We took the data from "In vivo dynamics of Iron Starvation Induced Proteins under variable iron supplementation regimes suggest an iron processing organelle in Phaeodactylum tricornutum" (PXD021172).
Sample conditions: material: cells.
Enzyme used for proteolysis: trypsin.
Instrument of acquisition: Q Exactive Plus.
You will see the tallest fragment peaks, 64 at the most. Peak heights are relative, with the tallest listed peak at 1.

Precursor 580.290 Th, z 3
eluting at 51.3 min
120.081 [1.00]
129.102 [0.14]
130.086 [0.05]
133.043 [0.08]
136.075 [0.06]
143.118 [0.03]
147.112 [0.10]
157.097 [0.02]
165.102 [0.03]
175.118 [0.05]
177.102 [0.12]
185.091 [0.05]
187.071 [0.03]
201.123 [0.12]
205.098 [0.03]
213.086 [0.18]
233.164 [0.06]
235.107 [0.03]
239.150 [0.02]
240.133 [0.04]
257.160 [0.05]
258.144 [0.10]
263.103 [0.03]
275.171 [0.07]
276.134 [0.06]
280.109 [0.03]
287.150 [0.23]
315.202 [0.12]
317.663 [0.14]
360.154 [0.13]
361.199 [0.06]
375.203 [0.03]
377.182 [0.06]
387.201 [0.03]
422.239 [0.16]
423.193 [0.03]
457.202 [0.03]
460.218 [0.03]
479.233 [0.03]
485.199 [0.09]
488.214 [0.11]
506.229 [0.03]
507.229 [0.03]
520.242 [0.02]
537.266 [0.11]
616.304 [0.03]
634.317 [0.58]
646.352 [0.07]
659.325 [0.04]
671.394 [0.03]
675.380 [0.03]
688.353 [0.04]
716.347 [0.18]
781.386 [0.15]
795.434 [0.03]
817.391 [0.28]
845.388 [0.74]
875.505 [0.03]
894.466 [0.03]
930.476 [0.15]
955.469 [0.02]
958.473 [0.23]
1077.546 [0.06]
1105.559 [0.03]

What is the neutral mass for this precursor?
1737.848 Da, where the mass equals 3 times (m/z − 1.00728).

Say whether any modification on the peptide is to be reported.
Yes, as follows: carbamidomethylation on the N-terminus.

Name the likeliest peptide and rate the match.
1) [Carbamidomethyl]-FRPSGGGELFPDFQK, good

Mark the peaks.
147.112: y1, 275.171: y2, 422.239: y3, 537.266: y4, 634.317: y5, 317.663: y5^2+, 781.386: y6, 894.466: y7, 205.098: b1, 361.199: b2, 659.325: b6, 716.347: b7, 845.388: b8, 423.193: b8^2+, 958.473: b9, 129.102: y1-18, 130.086: y1-17, 257.160: y2-18, 258.144: y2-17, 520.242: y4-17, 616.304: y5-18, 177.102: a1, 688.353: a7, 817.391: a8, 930.476: a9, 157.097: internal PS-28, 185.091: internal PS, 187.071: internal GE, 213.086: internal PD, 235.107: internal DF-28, 263.103: internal DF, 276.134: internal FQ, 360.154: internal FPD, 485.199: internal PSGGGE, 488.214: internal PDFQ, 120.081: F immonium

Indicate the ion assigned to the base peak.
The peak at m/z 120.081 comes from F immonium, that is, the immonium ion of phenylalanine.

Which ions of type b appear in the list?
b1, b2, b6, b7, b8 and b9.